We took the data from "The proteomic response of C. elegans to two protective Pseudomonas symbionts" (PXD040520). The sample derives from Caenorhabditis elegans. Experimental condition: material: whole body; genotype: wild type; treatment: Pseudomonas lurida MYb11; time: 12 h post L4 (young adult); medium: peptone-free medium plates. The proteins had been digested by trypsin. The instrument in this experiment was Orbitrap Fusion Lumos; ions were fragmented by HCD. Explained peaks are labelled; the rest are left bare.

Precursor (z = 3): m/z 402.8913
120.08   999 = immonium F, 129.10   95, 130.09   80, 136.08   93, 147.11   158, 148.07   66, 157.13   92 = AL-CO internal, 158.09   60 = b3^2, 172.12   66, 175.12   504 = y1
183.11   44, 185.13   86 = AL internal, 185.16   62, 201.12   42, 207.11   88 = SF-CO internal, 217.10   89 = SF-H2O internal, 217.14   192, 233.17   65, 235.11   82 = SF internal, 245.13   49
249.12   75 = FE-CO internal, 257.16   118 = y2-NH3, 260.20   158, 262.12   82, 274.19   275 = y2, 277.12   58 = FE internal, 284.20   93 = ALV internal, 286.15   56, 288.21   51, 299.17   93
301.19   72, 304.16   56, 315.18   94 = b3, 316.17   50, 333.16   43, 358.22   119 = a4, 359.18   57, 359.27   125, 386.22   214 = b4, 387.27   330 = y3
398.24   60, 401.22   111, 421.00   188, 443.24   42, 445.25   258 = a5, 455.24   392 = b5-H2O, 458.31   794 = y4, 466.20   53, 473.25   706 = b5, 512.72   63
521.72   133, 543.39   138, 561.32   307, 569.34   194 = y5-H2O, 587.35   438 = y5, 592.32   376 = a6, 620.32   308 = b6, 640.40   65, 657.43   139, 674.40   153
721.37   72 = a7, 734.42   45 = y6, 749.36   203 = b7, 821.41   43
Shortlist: {"RTGASFEALVR": "99%"}
Modifications: none
Formula: C52H87N17O16
Calculated mass: 1205.6517 Da
Precursor mass error: +0.3 ppm
Share of listed intensity explained: 68%
Bond coverage: 8 of 10
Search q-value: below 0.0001
Taxon: Caenorhabditis elegans
Order not shown by the fragments: R1-G3